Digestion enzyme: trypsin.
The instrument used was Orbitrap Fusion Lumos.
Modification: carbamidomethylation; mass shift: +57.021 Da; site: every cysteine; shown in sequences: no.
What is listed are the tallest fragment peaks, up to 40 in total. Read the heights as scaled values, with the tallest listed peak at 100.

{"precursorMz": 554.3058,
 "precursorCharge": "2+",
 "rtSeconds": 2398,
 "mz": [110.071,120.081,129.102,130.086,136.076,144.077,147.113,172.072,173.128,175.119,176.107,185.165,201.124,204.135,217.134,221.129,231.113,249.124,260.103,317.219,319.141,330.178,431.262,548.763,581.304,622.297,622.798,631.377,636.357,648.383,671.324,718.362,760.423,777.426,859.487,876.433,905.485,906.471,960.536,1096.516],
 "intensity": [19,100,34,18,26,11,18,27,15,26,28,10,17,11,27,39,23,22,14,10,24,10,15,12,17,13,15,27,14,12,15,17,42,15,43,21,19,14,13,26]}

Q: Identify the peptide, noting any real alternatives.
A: FTVETVNIGK [99%]

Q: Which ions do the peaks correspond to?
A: 120.081 Imm-F; 859.487 y8; 760.423 y7; 221.129 a2; 129.102 y1-H2O; 631.377 y6; 231.113 b2-H2O; 249.124 b2; 147.113 y1; 130.086 y1-NH3; 201.124 int TV; 173.128 int TV-CO; 431.262 y4; 960.536 y9; 204.135 y2; 330.178 b3-H2O; 317.219 y3

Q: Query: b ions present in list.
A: b2.

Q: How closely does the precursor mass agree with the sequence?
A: The calculated m/z equals 554.3059; accordingly, the error equals -0.1 ppm.

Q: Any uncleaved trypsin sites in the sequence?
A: The peptide contains none.

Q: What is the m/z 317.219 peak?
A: The peak at m/z 317.219 belongs to y3, i.e. the last 3 residues (IGK), charge 1+.